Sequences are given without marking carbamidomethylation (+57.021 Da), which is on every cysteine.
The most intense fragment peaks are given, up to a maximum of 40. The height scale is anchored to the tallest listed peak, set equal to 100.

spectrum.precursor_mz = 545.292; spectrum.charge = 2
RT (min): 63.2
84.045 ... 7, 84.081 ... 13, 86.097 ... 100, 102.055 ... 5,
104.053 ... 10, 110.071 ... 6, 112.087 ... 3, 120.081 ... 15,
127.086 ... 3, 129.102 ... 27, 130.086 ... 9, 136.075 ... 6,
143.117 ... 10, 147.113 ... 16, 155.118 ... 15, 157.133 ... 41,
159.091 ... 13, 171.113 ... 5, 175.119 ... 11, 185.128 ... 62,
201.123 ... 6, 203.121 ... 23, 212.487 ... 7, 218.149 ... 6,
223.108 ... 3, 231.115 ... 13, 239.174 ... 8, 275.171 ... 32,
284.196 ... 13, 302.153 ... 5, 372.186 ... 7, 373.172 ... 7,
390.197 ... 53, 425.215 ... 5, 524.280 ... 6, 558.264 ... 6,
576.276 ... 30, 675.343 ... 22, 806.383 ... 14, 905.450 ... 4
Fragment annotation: [(147.113, "y1"), (218.149, "y2"), (275.171, "y3"), (390.197, "y4"), (576.276, "y5"), (675.343, "y6"), (806.383, "y7"), (905.450, "y8"), (185.128, "b2"), (284.196, "b3"), (129.102, "y1-H2O"), (130.086, "y1-NH3"), (201.123, "y2-NH3"), (372.186, "y4-H2O"), (373.172, "y4-NH3"), (157.133, "a2"), (143.117, "int AV-CO"), (171.113, "int AV"), (203.121, "int VM-CO"), (231.115, "int VM"), (302.153, "int AVM"), (84.081, "K-NH3 immonium"), (86.097, "L/I immonium"), (104.053, "M immonium"), (159.091, "W immonium")]
Candidates:
- LAVMVWN(deam)GAK - 0.99
Share of listed intensity explained: 84%
Backbone bonds with an ion: 8 of 9
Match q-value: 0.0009
Order taken from the database: L1-A2

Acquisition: Sampled organism(s): Hyphomicrobium sp. MC8b. Sample conditions: strain: MC8b; material: cells; medium: mineral minimal medium; time: exponential phase; genome: PRJEB40967. Protein digestion was performed with trypsin. Note that the instrument was Q Exactive HF.